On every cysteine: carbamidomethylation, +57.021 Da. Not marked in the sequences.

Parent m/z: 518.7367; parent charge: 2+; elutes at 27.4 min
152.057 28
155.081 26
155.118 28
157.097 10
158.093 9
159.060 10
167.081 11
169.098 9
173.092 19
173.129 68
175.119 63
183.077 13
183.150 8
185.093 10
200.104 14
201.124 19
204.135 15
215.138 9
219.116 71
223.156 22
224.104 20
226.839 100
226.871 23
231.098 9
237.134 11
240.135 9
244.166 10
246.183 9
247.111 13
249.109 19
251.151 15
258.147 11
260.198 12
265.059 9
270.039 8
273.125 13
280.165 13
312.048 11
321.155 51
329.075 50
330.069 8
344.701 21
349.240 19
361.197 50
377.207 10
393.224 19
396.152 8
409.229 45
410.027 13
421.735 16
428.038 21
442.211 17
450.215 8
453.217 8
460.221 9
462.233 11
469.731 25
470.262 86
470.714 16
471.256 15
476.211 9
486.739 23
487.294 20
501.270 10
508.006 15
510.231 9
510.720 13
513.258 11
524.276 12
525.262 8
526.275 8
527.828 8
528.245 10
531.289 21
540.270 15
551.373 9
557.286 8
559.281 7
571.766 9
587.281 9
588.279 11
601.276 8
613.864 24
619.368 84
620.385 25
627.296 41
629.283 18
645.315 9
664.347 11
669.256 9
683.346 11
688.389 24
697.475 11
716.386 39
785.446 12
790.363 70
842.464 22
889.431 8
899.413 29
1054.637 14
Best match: M[+15.9949]VYSYTEK [0.90]
PTMs: oxidation on M1
Chemical formula: C46H69N9O16S
Calculated monoisotopic mass: 1035.4583 Da
Precursor error: +0.5 ppm
Share of listed intensity explained: 13%
Backbone bonds with an ion: 5 of 7
From protein: DNA-directed RNA polymerase subunit beta (rpoB, P0A8V4)
Position in protein: 1-8
Observed mass: 1035.459 Da
Stretches of unproven order: T6-K8
Marked peaks:
219.12	a2+
247.11	b2+
258.15	y2-H2O+
377.21	y3+
486.74	prec-CH4SO++
510.23	prec-NH3++
540.27	y4+
627.30	y5+
790.36	y6+
889.43	y7+

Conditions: Species: Escherichia coli. Protease used: trypsin. Fragment ions were generated by HCD.